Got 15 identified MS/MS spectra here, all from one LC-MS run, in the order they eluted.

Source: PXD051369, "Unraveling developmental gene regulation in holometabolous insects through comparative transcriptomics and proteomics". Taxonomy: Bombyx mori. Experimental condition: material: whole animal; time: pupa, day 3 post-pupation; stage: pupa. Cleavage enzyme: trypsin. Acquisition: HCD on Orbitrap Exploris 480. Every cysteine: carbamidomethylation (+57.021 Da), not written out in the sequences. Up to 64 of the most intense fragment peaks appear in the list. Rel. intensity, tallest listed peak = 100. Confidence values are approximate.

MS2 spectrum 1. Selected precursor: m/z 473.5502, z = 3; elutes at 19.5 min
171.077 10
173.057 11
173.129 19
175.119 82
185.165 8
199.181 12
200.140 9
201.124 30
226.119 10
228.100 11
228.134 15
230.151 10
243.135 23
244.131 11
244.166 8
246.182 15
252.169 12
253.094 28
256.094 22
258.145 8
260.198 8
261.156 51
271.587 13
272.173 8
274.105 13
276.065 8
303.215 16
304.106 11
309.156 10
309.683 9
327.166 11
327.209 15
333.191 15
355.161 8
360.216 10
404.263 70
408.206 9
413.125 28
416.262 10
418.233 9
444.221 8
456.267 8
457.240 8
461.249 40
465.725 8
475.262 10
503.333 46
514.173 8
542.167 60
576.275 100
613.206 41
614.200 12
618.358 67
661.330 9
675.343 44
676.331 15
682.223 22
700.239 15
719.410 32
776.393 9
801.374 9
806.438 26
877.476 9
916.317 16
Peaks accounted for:
175.119 → y1
303.215 → y2
404.263 → y3
503.333 → y4
252.169 → y4++
618.358 → y5
309.683 → y5++
719.410 → y6
806.438 → y7
877.476 → y8
253.094 → b2
413.125 → b3
542.167 → b4
271.587 → b4++
613.206 → b5
700.239 → b6
916.317 → b8
682.223 → b6-H2O
514.173 → a4
173.129 → internal VT-CO
201.124 → internal VT
230.151 → internal TK
276.065 → internal DC
Putative peptide: HDCEASTDVTKR [99%]
Modifications: only the fixed ones | Error: +2.2 ppm | Matched intensity: 51% | Observed mass: 1417.629 Da

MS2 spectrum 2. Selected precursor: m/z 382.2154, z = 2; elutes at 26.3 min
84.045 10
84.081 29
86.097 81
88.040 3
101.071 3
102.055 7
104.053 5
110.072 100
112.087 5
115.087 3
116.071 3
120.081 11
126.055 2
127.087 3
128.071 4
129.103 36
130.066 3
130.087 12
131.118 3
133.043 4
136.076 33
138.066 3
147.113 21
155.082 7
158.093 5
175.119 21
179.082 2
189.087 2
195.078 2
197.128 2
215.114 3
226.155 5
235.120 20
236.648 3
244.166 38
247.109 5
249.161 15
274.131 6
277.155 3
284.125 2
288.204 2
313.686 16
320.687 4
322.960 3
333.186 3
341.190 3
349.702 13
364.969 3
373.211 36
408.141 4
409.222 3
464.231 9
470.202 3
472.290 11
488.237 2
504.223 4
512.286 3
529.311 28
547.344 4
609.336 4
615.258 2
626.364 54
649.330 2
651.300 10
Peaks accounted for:
175.119 → y1
288.204 → y2
472.290 → y4
236.648 → y4++
529.311 → y5
626.364 → y6
313.686 → y6++
235.120 → b2
158.093 → y1-NH3
512.286 → y5-NH3
609.336 → y6-NH3
274.131 → b3-H2O
373.211 → precursor-H2O++
127.087 → internal PG-CO
155.082 → internal PG
86.097 → imm(L/I)
110.072 → imm(H)
112.087 → imm(R-NH3)
Putative peptide: HPGPSLR [98%]
Modifications: none | Error: +3.4 ppm | Matched intensity: 54% | Observed mass: 762.416 Da

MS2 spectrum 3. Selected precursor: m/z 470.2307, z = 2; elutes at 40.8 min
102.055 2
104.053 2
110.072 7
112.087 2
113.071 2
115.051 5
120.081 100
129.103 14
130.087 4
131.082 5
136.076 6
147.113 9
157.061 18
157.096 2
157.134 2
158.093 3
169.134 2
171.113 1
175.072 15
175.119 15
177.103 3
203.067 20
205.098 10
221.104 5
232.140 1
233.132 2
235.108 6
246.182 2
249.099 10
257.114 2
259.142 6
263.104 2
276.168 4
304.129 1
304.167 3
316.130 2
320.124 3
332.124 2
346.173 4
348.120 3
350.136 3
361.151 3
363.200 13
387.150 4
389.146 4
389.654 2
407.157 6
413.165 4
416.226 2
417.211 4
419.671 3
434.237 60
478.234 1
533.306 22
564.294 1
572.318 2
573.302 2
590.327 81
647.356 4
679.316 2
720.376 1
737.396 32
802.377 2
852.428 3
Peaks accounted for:
175.119 → y1
276.168 → y2
363.200 → y3
434.237 → y4
533.306 → y5
590.327 → y6
737.396 → y7
852.428 → y8
203.067 → b2
350.136 → b3
407.157 → b4
158.093 → y1-NH3
259.142 → y2-NH3
346.173 → y3-NH3
416.226 → y4-H2O
417.211 → y4-NH3
572.318 → y6-H2O
573.302 → y6-NH3
720.376 → y7-NH3
332.124 → b3-H2O
389.146 → b4-H2O
175.072 → a2
129.103 → internal GV-CO
157.096 → internal GV
171.113 → internal VA
177.103 → internal FG-CO
205.098 → internal FG
235.108 → internal DF-CO
263.104 → internal DF
304.167 → internal FGV
320.124 → internal DFG
112.087 → imm(R-NH3)
120.081 → imm(F)
Putative peptide: SDFGVASTR [99%]
Modifications: none | Error: +1.2 ppm | Matched intensity: 79% | Observed mass: 938.447 Da

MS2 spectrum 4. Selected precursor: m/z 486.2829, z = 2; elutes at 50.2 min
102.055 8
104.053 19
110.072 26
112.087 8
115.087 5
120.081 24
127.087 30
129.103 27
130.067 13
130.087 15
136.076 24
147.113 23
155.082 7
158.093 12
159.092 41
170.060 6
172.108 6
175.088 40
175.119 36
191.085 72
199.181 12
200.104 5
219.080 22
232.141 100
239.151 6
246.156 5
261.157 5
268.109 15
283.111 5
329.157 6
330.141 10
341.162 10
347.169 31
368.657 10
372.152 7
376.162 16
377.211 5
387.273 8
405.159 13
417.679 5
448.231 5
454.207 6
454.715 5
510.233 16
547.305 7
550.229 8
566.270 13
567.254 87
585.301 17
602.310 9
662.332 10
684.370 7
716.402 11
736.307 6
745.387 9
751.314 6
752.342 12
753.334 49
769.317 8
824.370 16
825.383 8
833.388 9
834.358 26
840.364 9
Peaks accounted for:
175.119 → y1
387.273 → y3
716.402 → y6
585.301 → b5
684.370 → b6
158.093 → y1-NH3
239.151 → b2-NH3
112.087 → imm(R-NH3)
Putative peptide: VRVDDVLR [90%]
Modifications: none | Error: -4.9 ppm | Matched intensity: 10% | Observed mass: 970.551 Da

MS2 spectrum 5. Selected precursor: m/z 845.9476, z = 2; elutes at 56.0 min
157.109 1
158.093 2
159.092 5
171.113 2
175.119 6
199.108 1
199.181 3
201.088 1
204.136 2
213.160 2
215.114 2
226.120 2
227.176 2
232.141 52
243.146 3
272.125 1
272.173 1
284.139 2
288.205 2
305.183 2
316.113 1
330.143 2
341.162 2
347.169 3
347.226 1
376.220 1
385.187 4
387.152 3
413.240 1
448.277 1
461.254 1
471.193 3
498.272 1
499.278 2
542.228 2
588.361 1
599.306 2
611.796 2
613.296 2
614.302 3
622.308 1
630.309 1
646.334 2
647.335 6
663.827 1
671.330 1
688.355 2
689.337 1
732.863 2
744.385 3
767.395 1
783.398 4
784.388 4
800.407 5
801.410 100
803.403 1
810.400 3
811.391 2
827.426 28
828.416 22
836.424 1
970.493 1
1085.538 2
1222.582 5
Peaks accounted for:
347.226 → y3
448.277 → y4
970.493 → y8
1085.538 → y9
1222.582 → y10
611.796 → y10++
732.863 → y12++
227.176 → b2
836.424 → b7
622.308 → b10++
588.361 → b5-H2O
613.296 → b10-H2O++
663.827 → b11-H2O++
199.181 → a2
Putative peptide: IINKHDDLYMTLSK [90%]
Modifications: none | Error: +2.8 ppm | Matched intensity: 8% | Observed mass: 1689.881 Da

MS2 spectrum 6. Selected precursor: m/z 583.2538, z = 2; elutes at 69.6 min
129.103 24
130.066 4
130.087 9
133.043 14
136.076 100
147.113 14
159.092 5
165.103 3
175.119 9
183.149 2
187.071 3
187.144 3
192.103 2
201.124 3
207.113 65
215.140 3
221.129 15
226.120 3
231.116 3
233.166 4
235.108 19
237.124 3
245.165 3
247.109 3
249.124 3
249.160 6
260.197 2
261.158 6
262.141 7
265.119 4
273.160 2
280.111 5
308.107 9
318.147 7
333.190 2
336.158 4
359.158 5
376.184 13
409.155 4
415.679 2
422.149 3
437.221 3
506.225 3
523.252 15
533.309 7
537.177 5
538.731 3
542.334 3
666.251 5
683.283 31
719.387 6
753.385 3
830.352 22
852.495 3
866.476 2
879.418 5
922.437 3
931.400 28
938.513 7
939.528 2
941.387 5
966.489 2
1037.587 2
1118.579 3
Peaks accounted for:
147.113 → y1
262.141 → y2
376.184 → y3
523.252 → y4
683.283 → y5
830.352 → y6
415.679 → y6++
931.400 → y7
235.108 → b2
336.158 → b3
129.103 → y1-H2O
130.087 → y1-NH3
359.158 → y3-NH3
506.225 → y4-NH3
666.251 → y5-NH3
538.731 → y8-H2O++
318.147 → b3-H2O
207.113 → a2
221.129 → internal TF-CO
231.116 → internal TF-H2O
237.124 → internal YT-CO
247.109 → internal YT-H2O
249.124 → internal TF
265.119 → internal YT
280.111 → internal FC-CO
308.107 → internal FC
409.155 → internal TFC
422.149 → internal CFN
537.177 → internal CFND
133.043 → imm(C(cam))
136.076 → imm(Y)
Putative peptide: AYTFCFNDK [99%]
Modifications: only the fixed ones | Error: +1.8 ppm | Matched intensity: 78% | Observed mass: 1164.493 Da

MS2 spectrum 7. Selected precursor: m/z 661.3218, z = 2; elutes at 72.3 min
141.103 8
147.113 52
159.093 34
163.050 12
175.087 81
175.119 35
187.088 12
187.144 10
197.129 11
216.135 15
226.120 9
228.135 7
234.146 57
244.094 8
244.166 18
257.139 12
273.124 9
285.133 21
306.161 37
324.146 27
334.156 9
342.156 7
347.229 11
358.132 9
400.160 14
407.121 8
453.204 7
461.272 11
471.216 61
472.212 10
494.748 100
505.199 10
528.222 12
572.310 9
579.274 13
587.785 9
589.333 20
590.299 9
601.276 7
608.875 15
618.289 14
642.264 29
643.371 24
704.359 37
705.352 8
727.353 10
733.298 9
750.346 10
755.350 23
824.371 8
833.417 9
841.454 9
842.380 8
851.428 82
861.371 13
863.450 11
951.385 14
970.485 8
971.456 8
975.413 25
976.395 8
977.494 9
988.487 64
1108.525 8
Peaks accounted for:
147.113 → y1
234.146 → y2
347.229 → y3
461.272 → y4
589.333 → y5
704.359 → y6
851.428 → y7
988.487 → y8
494.748 → y8++
587.785 → y9++
334.156 → b2
471.216 → b3
618.289 → b4
861.371 → b6
975.413 → b7
216.135 → y2-H2O
572.310 → y5-NH3
833.417 → y7-H2O
970.485 → y8-H2O
971.456 → y8-NH3
579.274 → y9-NH3++
453.204 → b3-H2O
306.161 → a2
228.135 → internal NL
244.094 → internal DQ
257.139 → internal HF-CO
285.133 → internal HF
324.146 → internal WH
400.160 → internal HFD
528.222 → internal HFDQ
159.093 → imm(W)
Putative peptide: FWHFDQNLSK [99%]
Modifications: none | Error: +3.0 ppm | Matched intensity: 63% | Observed mass: 1320.629 Da

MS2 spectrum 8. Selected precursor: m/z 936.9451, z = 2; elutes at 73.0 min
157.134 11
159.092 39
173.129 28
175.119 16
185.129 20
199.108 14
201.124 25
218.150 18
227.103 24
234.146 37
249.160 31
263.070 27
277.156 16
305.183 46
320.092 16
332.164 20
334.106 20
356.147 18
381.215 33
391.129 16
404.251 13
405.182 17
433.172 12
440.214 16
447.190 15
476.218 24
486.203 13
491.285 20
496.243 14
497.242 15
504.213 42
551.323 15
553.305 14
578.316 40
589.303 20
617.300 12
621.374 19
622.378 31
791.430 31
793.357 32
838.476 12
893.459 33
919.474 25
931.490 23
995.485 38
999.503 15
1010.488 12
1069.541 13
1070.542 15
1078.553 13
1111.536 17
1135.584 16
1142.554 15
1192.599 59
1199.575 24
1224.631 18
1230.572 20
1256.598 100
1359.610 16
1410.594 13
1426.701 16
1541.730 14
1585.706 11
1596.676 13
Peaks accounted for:
234.146 → y2
305.183 → y3
404.251 → y4
491.285 → y5
578.316 → y6
791.430 → y9
995.485 → y11
1142.554 → y12
1199.575 → y13
1256.598 → y14
1426.701 → y16
1541.730 → y17
185.129 → b2
332.164 → b3
447.190 → b4
504.213 → b5
617.300 → b6
931.490 → y11-CH4SO
1078.553 → y12-CH4SO
1135.584 → y13-CH4SO
1192.599 → y14-CH4SO
440.214 → b5-CH4SO
486.203 → b5-H2O
157.134 → a2
476.218 → a5
589.303 → a6
320.092 → internal M(+15.99)DG
334.106 → internal AM(+15.99)D
391.129 → internal AM(+15.99)DG
Putative peptide: IAM(+15.99)DGIGGFGM(+15.99)GGVSSVASK [99%]
Modifications: oxidation on M3 and oxidation on M11 | Error: -0.0 ppm | Matched intensity: 52% | Observed mass: 1871.876 Da

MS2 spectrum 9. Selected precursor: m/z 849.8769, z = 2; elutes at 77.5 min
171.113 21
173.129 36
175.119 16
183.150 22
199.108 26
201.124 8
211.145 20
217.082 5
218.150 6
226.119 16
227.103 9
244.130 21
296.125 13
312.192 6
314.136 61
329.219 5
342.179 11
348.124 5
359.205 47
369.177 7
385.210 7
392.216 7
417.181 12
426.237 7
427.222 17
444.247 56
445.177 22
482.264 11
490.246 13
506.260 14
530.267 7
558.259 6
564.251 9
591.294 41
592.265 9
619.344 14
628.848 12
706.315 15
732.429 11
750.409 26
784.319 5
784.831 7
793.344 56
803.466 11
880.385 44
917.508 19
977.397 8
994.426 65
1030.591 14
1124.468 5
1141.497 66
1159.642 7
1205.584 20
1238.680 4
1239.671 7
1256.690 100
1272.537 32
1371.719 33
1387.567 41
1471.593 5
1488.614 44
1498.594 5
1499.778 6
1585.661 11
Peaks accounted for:
175.119 → y1
359.205 → y3
490.246 → y4
591.294 → y5
706.315 → y6
880.385 → y8
994.426 → y9
1141.497 → y10
1272.537 → y11
1387.567 → y12
1488.614 → y13
1585.661 → y14
211.145 → b2
312.192 → b3
427.222 → b4
558.259 → b5
342.179 → y3-NH3
977.397 → y9-NH3
1124.468 → y10-NH3
1471.593 → y13-NH3
784.831 → y14-NH3++
183.150 → a2
530.267 → a5
171.113 → internal PT-CO
199.108 → internal PT
217.082 → internal TD
296.125 → internal PTD-H2O
314.136 → internal PTD
348.124 → internal TDM
417.181 → internal TMPS
445.177 → internal PTDM
Putative peptide: IPTDMFNSSDTMPSR [99%]
Modifications: none | Error: +0.2 ppm | Matched intensity: 55% | Observed mass: 1697.739 Da
Likely co-fragmented peptide: SIKDPELNALLNSSAK, charge 2, m/z 850.47; its peaks: b2 201.124, y2 218.150, b3 329.219, y4 392.216, b4 444.247, y5 506.260, y6 619.344, y7 732.429, y8 803.466, y9 917.508, y10 1030.591, y11 1159.642, y12 1256.690, y13 1371.719

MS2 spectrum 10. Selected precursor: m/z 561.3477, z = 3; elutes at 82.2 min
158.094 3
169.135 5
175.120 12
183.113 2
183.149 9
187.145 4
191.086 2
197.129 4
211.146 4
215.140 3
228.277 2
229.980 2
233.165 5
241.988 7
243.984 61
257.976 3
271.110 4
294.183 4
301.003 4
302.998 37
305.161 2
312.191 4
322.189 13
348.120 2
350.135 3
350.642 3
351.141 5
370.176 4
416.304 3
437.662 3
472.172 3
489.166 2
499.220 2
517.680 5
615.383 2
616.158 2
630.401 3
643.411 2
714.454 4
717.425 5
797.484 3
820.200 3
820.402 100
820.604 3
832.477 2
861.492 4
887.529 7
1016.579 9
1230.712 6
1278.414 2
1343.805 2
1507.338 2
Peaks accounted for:
175.120 → y1
416.304 → y3
630.401 → y5
717.425 → y6
887.529 → y8
1016.579 → y9
1230.712 → y11
1343.805 → y12
158.094 → y1-NH3
Putative peptide: IKPLTIEGLSVDKLR [90%]
Modifications: none | Error: +4.4 ppm | Matched intensity: 13% | Observed mass: 1681.021 Da

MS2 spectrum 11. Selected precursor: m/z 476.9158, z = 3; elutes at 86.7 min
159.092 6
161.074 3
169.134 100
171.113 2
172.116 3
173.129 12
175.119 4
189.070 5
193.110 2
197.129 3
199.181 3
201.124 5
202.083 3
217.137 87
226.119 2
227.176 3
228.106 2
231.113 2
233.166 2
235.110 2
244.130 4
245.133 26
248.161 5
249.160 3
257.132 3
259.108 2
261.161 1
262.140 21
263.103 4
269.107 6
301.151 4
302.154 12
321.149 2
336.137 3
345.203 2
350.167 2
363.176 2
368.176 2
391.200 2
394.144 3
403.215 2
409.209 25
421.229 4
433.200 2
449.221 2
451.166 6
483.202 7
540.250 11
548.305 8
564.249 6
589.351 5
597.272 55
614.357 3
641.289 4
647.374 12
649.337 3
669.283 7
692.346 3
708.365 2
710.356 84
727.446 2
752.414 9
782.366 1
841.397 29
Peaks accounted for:
248.161 → y2
548.305 → y5
647.374 → y6
269.107 → b2
368.176 → b3
483.202 → b4
669.283 → b5
782.366 → b6
350.167 → b3-H2O
641.289 → a5
159.092 → imm(W)
Putative peptide: HMVDWIVSNVTK [90%]
Modifications: none | Error: +1.7 ppm | Matched intensity: 9% | Observed mass: 1427.726 Da

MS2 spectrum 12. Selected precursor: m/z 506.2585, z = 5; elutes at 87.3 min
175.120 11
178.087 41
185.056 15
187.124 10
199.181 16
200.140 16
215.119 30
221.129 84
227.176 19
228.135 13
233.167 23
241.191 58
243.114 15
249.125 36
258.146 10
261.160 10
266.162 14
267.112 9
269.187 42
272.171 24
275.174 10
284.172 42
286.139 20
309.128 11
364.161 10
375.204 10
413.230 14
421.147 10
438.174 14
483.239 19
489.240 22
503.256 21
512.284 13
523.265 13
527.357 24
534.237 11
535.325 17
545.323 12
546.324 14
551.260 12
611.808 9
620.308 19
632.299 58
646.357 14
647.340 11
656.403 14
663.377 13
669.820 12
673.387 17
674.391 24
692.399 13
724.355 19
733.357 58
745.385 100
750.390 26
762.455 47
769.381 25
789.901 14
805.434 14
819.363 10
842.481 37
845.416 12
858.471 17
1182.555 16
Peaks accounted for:
284.172 → y2
512.284 → y4
845.416 → y7
620.308 → y10++
733.357 → y12++
489.240 → y12+++
789.901 → y13++
438.174 → b4
551.260 → b5
266.162 → y2-H2O
724.355 → y12-H2O++
421.147 → b4-NH3
534.237 → b5-NH3
819.363 → b8-NH3
523.265 → b10-NH3++
286.139 → internal LDG
364.161 → internal PEH
Putative peptide: DNAHLLDGLLPEHEKDAFLDHK [90%]
Modifications: none | Error: +2.3 ppm | Matched intensity: 22% | Observed mass: 2526.256 Da

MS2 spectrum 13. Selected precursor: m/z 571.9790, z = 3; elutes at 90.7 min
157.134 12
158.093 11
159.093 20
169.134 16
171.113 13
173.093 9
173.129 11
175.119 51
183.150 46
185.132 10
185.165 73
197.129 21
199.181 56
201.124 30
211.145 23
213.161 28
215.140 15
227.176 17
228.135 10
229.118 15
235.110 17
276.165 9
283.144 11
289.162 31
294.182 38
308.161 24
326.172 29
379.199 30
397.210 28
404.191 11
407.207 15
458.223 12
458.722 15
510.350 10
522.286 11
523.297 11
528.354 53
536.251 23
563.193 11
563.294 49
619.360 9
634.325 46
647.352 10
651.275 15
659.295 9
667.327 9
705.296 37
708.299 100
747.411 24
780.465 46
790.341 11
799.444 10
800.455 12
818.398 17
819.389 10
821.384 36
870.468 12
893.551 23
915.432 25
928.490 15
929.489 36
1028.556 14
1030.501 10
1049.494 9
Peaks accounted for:
175.119 → y1
276.165 → y2
407.207 → y3
536.251 → y4
651.275 → y5
708.299 → y6
821.384 → y7
1049.494 → y9
780.465 → b8
893.551 → b9
158.093 → y1-NH3
Putative peptide: IKAGPVVDILGDEMTR [99%]
Modifications: none | Error: +1.2 ppm | Matched intensity: 23% | Observed mass: 1712.915 Da

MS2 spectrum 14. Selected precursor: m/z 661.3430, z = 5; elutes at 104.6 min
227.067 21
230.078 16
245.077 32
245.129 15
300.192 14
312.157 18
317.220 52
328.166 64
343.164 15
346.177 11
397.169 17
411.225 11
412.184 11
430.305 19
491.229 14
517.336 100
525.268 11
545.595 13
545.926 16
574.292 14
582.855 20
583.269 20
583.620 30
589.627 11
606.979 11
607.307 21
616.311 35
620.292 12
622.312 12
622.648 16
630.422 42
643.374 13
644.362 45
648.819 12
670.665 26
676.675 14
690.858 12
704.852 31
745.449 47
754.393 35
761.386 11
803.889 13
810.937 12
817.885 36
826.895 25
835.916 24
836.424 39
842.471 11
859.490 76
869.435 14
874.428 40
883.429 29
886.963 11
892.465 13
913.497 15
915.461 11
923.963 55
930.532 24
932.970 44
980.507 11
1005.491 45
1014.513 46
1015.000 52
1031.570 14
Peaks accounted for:
317.220 → y3
430.305 → y4
517.336 → y5
630.422 → y6
745.449 → y7
859.490 → y8
930.532 → y9
1031.570 → y10
245.077 → b2
892.465 → b8
826.895 → b13++
883.429 → b14++
932.970 → b15++
622.312 → b15+++
1014.513 → b16++
676.675 → b16+++
300.192 → y3-NH3
842.471 → y8-NH3
913.497 → y9-NH3
227.067 → b2-H2O
397.169 → b4-H2O
817.885 → b13-H2O++
923.963 → b15-H2O++
1005.491 → b16-H2O++
230.078 → internal ND
245.129 → internal PF
328.166 → internal PFT-H2O
343.164 → internal NDL
346.177 → internal PFT
574.292 → internal HWHL
622.648 → b15+++ isotope
Putative peptide: EDIGINLHHYHWHLVYPFTANDLSIVAK [99%]
Modifications: none | Error: +3.4 ppm | Matched intensity: 59% | Observed mass: 3301.679 Da

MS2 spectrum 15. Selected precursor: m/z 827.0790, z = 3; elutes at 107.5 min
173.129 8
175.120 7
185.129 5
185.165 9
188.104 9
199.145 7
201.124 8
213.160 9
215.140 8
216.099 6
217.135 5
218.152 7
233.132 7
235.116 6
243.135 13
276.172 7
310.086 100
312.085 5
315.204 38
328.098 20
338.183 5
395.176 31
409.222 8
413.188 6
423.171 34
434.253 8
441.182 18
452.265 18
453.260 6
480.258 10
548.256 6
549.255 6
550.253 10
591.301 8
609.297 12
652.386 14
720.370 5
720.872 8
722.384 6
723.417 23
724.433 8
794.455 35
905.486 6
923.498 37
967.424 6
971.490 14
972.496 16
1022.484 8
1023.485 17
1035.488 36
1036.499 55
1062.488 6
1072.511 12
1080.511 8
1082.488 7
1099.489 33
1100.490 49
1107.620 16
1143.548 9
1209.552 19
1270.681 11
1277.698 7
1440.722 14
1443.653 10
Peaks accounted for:
218.152 → y2
315.204 → y3
452.265 → y4
652.386 → y6
723.417 → y7
794.455 → y8
923.498 → y9
1107.620 → y11
1270.681 → y12
276.172 → b2
967.424 → b8
1080.511 → b9
1209.552 → b10
1443.653 → b12
201.124 → y2-NH3
434.253 → y4-H2O
905.486 → y9-H2O
1036.499 → y19-NH3++
1062.488 → b9-H2O
338.183 → internal SLH
409.222 → internal ASLH
Putative peptide: FKDSIECSLEYALEAASLHPAK [99%]
Modifications: only the fixed ones | Error: +2.1 ppm | Matched intensity: 36% | Observed mass: 2478.215 Da